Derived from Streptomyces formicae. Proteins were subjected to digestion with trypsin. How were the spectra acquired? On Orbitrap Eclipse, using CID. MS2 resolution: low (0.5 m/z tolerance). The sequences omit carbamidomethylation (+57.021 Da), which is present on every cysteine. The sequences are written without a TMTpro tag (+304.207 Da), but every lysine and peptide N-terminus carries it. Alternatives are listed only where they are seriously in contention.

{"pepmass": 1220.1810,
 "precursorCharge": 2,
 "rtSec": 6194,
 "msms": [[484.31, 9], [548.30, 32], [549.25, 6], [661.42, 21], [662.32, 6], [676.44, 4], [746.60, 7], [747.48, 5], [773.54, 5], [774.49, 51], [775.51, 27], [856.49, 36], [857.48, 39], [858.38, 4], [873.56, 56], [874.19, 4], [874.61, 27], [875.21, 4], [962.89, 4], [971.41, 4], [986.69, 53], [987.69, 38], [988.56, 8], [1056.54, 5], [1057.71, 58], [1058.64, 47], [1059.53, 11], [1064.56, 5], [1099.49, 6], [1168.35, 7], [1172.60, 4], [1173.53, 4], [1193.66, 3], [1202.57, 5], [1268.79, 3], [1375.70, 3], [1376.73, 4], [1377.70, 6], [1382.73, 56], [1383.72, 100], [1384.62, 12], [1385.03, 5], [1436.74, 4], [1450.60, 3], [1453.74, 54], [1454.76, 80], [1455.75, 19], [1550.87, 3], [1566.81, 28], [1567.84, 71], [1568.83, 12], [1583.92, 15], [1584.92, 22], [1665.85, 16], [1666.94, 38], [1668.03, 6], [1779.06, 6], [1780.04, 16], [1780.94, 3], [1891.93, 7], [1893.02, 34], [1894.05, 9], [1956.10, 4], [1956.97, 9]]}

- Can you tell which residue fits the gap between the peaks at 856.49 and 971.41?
  Between the peaks lies a gap of 114.92, matching aspartate (D), for which the residue mass is 115.03.

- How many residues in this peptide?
  Residue count: 20.

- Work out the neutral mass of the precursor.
  2438.347 Da = 2 × (m/z − 1.00728).

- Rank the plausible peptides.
  GADLLVIAPLNSDGWEPVLR, probability 0.99

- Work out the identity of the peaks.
  1057.71: b8; 1382.73: y12; 873.56: b6; 1453.74: y13; 986.69: b7; 774.49: b5; 987.69: b7 isotope; 856.49: y7; 548.30: b3; 1566.81: y14; 775.51: b5 isotope; 661.42: b4; 1665.85: y15; 1583.92: b13; 484.31: y4; 746.60: a5; 662.32: b4 isotope; 549.25: b3 isotope; 1779.06: y16; 1956.10: b16; 1436.74: y13-NH3; 1172.60: y10; 971.41: y8; 1173.53: y10 isotope; 1268.79: y11-NH3